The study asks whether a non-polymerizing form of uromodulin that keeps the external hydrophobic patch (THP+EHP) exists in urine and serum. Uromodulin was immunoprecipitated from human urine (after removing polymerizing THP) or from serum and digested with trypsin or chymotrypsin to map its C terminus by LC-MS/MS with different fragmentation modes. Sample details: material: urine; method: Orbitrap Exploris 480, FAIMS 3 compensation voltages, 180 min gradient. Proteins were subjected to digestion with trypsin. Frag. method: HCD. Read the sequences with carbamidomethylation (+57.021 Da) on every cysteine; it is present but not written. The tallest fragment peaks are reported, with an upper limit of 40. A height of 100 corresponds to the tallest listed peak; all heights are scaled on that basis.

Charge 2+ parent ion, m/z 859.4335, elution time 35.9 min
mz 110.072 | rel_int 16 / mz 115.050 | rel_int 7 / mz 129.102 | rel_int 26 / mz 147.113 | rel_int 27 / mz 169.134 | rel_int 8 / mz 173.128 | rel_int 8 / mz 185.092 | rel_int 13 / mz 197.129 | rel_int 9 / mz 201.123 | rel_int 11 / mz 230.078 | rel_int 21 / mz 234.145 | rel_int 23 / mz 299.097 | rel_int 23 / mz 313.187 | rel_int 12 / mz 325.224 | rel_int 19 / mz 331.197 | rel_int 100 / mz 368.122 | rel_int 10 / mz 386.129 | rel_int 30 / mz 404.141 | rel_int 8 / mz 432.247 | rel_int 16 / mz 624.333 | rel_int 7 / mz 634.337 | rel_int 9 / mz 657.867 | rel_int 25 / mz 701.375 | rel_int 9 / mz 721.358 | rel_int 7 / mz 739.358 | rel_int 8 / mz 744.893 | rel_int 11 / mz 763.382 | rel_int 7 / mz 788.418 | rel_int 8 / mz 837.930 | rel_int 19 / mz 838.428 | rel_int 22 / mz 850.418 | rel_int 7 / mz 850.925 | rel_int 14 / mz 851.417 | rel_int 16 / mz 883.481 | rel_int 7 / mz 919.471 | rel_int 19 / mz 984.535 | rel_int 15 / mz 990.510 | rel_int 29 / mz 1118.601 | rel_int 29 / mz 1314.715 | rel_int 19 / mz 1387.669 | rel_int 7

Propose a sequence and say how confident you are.
[+43.0058]-ADSSPVKAGVETTTPSK
Est. probability: 85%

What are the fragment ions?
y3 331.197
b4-H2O 386.129
y10 990.510
y11 1118.601
y1 147.113
y1-H2O 129.102
y13²⁺ 657.867
y2 234.145
b3-H2O 299.097
b2 230.078
y9 919.471
int. PVK 325.224
y13 1314.715
y4 432.247
prec-NH3²⁺ 850.925
int. SP 185.092
y3-H2O 313.187
y15²⁺ 744.893
y14²⁺ 701.375
int. PV 197.129
y6 634.337
int. PV-CO 169.134
b4 404.141
y7 763.382
prec-H2O²⁺ 850.418
b1 115.050
b14 1387.669

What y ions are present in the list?
y1, y2, y3, y4, y6, y7, y9, y10, y11, y13, y14 and y15.

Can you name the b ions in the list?
b1, b2, b4 and b14.

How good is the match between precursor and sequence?
Using the theoretical m/z of 859.4338, one obtains an error of -0.3 ppm.